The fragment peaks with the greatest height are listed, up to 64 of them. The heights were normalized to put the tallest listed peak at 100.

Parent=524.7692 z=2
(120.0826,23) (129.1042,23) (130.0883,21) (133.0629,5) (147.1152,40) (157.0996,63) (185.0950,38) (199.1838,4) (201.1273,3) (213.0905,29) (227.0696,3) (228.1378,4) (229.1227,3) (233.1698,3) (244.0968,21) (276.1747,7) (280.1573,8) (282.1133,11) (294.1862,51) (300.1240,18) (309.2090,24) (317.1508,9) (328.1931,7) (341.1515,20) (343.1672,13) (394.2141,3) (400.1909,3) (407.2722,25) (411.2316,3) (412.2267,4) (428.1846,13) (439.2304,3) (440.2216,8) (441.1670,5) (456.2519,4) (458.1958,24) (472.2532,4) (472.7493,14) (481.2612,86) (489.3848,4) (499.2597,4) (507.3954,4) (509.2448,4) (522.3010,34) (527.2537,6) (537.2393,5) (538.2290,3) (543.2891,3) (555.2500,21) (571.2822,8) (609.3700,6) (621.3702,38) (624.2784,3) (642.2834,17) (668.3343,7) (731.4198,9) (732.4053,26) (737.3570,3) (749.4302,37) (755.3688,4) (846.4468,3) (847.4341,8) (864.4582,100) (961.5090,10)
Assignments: 147.1152: y_1 +K, 294.1862: y_2 +F, 407.2722: y_3 +I, 522.3010: y_4 +D, 621.3702: y_5 +V, 749.4302: y_6 +Q, 864.4582: y_7 +D, 961.5090: y_8 +P, 481.2612: y_8^2, 185.0950: b_2 +SP, 300.1240: b_3 +D, 428.1846: b_4 +Q, 527.2537: b_5 +V, 642.2834: b_6 +D, 755.3688: b_7 +I, 129.1042: y_1-18, 130.0883: y_1-17, 276.1747: y_2-18, 731.4198: y_6-18, 732.4053: y_6-17, 846.4468: y_7-18, 847.4341: y_7-17, 472.2532: y_8-18^2, 472.7493: y_8-17^2, 282.1133: b_3-18, 509.2448: b_5-18, 624.2784: b_6-18, 737.3570: b_7-18, 157.0996: a_2, 400.1909: a_4, 499.2597: a_5, 201.1273: internal DI-28, 213.0905: internal PD, 228.1378: internal QV, 229.1227: internal DI, 244.0968: internal DQ, 328.1931: internal VDI, 341.1515: internal PDQ, 343.1672: internal DQV, 440.2216: internal PDQV, 456.2519: internal QVDI, 458.1958: internal DQVD, 555.2500: internal PDQVD, 668.3343: internal PDQVDI, 120.0826: F immonium
Sequences that fit: {"SPDQVDIFK": "99%"}
Modifications: none; Formula: C47H73N11O16; Theoretical neutral mass: 1047.5237 Da; Explained intensity: 89%

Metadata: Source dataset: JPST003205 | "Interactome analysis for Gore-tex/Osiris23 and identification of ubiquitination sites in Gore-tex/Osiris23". Sample from Drosophila melanogaster. The sample: strain: Schneider 2 (S2) cells; material: cultured cells; medium: Sf-900II serum-free medium. Cleavage enzyme: trypsin.